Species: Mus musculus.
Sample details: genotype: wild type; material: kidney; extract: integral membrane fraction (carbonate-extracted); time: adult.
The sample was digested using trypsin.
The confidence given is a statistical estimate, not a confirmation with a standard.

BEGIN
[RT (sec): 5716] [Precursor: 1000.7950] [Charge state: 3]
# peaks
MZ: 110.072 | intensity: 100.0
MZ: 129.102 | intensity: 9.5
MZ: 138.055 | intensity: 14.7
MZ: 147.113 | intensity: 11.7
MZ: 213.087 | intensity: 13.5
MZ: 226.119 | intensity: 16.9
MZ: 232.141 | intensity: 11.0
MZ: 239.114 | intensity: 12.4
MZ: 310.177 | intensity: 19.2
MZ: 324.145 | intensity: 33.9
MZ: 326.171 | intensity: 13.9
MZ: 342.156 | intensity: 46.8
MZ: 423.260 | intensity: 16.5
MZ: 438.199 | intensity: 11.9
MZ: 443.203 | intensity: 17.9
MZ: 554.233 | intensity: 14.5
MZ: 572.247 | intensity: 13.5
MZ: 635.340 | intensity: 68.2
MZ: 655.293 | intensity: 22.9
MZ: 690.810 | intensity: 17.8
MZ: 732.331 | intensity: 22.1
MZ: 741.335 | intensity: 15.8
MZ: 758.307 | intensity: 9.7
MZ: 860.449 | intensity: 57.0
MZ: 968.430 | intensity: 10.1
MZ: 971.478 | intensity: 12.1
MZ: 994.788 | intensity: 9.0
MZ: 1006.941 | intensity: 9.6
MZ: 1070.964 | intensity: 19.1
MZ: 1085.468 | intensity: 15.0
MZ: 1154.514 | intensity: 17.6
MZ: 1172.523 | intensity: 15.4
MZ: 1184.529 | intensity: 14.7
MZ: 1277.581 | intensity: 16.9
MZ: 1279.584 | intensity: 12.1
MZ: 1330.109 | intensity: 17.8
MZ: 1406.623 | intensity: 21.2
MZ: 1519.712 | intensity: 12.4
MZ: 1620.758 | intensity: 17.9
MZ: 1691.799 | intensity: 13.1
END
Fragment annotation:
147.11: y1+
310.18: y2+
423.26: y3+
635.34: y5+
860.45: y7+
1277.58: y10+
1406.62: y11+
1519.71: y12+
1620.76: y13+
1691.80: y14+
971.48: y16++
1279.58: y22++
1330.11: y23++
342.16: b3+
443.20: b4+
572.25: b5+
758.31: b7+
1172.52: b11+
655.29: b12++
690.81: b13++
741.34: b14++
1006.94: b18++
1070.96: b19++
129.10: y1-H2O+
324.15: b3-H2O+
554.23: b5-H2O+
1154.51: b11-H2O+
732.33: b14-H2O++
994.79: p-H2O+++
213.09: int. PD
226.12: int. QP
239.11: int. HT
326.17: int. PDL
438.20: int. PQPD
110.07: Imm-H
Proposed sequence: GFHTEADVDSLHATIEC[+57.0215]EQPQPDLYK
Estimated probability: 0.99
Next best: none close
Modified residues: carbamidomethylation on C17; Bond coverage: 17 of 25; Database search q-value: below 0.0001; Neutral mass: 2999.363 Da